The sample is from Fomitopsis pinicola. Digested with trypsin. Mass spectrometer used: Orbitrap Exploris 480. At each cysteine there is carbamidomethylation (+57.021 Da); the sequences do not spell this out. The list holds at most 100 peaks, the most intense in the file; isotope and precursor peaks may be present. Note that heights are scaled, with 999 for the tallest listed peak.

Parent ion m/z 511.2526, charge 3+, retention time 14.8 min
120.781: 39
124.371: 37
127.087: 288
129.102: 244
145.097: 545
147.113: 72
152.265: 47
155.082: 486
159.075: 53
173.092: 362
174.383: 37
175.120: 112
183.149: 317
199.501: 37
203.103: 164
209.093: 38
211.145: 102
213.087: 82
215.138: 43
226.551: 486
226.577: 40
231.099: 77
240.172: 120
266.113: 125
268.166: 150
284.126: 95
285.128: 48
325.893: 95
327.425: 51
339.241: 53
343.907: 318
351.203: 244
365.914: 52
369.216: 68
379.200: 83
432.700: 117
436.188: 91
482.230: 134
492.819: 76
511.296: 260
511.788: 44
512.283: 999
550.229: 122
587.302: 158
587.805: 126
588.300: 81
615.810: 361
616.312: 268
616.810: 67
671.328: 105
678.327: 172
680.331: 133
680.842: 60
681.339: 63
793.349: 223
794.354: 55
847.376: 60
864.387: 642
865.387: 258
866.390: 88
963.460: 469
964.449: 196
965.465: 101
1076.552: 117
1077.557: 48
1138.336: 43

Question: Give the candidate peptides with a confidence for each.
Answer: ATEGPIVADKNCEK
Estimated confidence: secure

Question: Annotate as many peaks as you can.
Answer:
129.102 → y1-H2O
145.097 → a2
147.113 → y1
155.082 → b2-H2O
173.092 → b2
183.149 → int(PI-CO)
203.103 → int(TE-CO)
211.145 → int(PI)
213.087 → int(TE-H2O)
231.099 → int(TE)
268.166 → int(GPI)
284.126 → b3-H2O
432.700 → y7^2+
436.188 → y3
482.230 → y8^2+
550.229 → y4
587.302 → y10^2+
587.805 → y10^2+ M+1
615.810 → y11^2+
616.312 → y11^2+ M+1
616.810 → y11^2+ M+2
671.328 → y12-H2O^2+
678.327 → y5
680.331 → y12^2+
793.349 → y6
794.354 → y6 M+1
847.376 → y7-NH3
864.387 → y7
865.387 → y7 M+1
866.390 → y7 M+2
963.460 → y8
1076.552 → y9
1077.557 → y9 M+1